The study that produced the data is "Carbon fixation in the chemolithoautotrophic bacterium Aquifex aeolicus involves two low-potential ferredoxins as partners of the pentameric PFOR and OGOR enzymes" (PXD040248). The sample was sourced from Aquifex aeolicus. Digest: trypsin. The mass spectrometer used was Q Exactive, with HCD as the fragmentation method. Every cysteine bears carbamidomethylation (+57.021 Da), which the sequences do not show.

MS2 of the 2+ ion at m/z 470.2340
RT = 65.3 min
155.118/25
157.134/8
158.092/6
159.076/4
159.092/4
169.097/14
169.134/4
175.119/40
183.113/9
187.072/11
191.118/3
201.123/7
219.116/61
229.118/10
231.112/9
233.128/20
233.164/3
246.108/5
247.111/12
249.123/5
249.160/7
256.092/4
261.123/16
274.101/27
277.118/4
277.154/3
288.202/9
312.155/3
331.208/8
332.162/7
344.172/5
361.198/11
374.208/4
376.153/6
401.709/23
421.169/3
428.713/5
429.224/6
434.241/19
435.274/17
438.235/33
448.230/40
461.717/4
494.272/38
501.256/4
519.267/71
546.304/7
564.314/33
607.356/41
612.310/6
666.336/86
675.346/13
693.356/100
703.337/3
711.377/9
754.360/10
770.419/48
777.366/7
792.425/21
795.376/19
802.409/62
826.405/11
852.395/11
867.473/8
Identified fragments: y1 (175.119), y2 (288.202), y3 (435.274), y4 (564.314), y5 (693.356), y6 (792.425), b2 (247.111), b3 (376.153), y1-NH3 (158.092), y4-H2O (546.304), y5-H2O (675.346), b2-CH4SO (183.113), b3-CH4SO (312.155), a2 (219.116), precursor-CH4SO(2+) (438.235), precursor-NH3(2+) (461.717)
Peptide call: M[+15.9949]VEEFIR (secure)
Mods: oxidation on M1
Chemical formula: C41H66N10O13S
Precursor mass error: +0.3 ppm
Protein match: Myo-inositol-1-phosphate synthase GAPDH-like domain-containing protein (aq_1763, O67641)
Protein positions: 353-359
Organism: Aquifex aeolicus
Probably mixed in: SGEFASWR [z=2] - b3 (274.101), y2 (361.198), b4 (421.169), y3 (448.230), y4 (519.267), y5 (666.336), y6 (795.376), y7 (852.395)